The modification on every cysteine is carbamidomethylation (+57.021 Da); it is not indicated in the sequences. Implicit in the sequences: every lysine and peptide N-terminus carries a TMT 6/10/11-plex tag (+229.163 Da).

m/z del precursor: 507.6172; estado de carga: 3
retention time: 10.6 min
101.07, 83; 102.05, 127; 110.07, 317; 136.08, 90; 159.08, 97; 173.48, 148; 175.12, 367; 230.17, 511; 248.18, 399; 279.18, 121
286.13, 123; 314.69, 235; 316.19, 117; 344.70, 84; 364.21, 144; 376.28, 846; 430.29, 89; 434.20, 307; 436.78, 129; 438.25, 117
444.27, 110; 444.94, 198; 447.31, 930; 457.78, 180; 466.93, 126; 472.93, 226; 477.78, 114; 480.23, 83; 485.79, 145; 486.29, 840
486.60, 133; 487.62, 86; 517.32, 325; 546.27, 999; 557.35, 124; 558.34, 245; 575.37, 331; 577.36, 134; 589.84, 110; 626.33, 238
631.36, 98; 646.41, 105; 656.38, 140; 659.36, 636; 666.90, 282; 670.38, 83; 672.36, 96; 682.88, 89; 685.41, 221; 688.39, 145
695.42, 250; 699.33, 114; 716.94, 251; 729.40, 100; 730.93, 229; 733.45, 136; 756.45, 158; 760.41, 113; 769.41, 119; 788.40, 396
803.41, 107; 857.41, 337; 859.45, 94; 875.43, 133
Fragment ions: 376.28 (y1), 447.31 (y2), 575.37 (y3), 646.41 (y4), 546.27 (b4), 659.36 (b5), 788.40 (b6), 875.43 (b7), 430.29 (y2-NH3), 558.34 (y3-NH3), 857.41 (b7-H2O), 631.36 (a5), 760.41 (a6), 101.07 (Imm-Q), 102.05 (Imm-E), 230.17 (whole tag)
Plausible peptides:
1. SGGDLESAQAK, very strong
Modifications: only the fixed ones
Elemental formula: C58[13C]8H111N15[15N]2O23
Calculated mass: 1519.8248 Da
Intensity explained: 41%
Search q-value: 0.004
Source protein: ATP citrate synthase (CHLRE_02g088600v5, A0A2K3E135)
Taxon: Chlamydomonas reinhardtii

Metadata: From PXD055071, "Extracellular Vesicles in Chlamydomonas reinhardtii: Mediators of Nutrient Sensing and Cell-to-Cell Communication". Source species: Chlamydomonas reinhardtii. Experimental condition: material: extracellular vesicles from culture medium. The digestion used trypsin. How were the spectra acquired? On Orbitrap Fusion, using HCD.